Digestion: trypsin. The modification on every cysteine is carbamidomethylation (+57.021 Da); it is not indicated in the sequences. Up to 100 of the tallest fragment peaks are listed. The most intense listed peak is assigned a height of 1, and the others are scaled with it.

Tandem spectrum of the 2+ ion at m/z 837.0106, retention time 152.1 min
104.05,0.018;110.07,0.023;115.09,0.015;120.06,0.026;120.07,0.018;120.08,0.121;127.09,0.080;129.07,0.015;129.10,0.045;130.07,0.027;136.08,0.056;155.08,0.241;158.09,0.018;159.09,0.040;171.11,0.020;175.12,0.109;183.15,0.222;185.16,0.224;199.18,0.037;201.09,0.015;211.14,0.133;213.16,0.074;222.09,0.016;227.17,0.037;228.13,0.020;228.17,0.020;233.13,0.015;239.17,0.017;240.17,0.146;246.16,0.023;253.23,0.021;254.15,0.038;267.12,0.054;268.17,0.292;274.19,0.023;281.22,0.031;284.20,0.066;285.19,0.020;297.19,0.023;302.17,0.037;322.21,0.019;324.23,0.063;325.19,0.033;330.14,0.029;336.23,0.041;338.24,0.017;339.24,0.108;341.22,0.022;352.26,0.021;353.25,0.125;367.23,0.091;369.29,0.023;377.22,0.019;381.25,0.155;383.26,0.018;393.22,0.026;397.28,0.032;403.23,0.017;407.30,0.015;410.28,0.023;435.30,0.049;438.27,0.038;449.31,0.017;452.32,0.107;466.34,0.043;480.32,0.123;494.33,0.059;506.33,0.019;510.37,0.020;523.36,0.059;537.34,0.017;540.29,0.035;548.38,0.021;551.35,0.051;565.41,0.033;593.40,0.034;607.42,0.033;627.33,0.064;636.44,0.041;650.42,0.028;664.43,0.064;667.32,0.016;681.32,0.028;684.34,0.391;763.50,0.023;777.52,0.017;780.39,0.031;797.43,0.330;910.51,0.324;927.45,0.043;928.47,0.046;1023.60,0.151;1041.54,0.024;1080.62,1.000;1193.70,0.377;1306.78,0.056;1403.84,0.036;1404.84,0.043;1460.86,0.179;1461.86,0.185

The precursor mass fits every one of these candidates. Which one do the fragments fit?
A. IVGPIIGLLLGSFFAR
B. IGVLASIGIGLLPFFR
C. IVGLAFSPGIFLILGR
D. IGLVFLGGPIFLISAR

A, IVGPIIGLLLGSFFAR. Matching b and y ions: 20 for A, 4 for B, 5 for C and 5 for D.

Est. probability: 0.99
Identified fragments: [(120.08, "Imm-F"), (127.09, "GP-CO internal"), (155.08, "GP internal"), (158.09, "y1-NH3"), (171.11, "IG internal"), (175.12, "y1"), (183.15, "PI-CO internal"), (185.16, "a2"), (199.18, "II-CO internal"), (211.14, "PI internal"), (213.16, "b2"), (227.17, "II internal"), (246.16, "y2"), (254.15, "VGP internal"), (268.17, "GPI internal"), (284.20, "IIG internal"), (324.23, "PII internal"), (339.24, "a4"), (367.23, "b4"), (381.25, "GPII internal"), (393.22, "y3"), (397.28, "IIGL internal"), (452.32, "a5"), (480.32, "b5"), (494.33, "PIIGL internal"), (540.29, "y4"), (565.41, "a6"), (593.40, "b6"), (607.42, "PIIGLL internal"), (627.33, "y5"), (650.42, "b7"), (667.32, "y6-NH3"), (684.34, "y6"), (763.50, "b8"), (797.43, "y7"), (910.51, "y8"), (1023.60, "y9"), (1080.62, "y10"), (1193.70, "y11"), (1306.78, "y12"), (1403.84, "y13"), (1404.84, "y13 iso1"), (1460.86, "y14"), (1461.86, "y14 iso1")]
Probable co-eluting peptide: MYPLKPTWWFCAFPYSLLIFVYDEVR/4 at m/z 836.17, with y2 274.19, y3 403.23, y5 681.32, y6 780.39, y7 927.45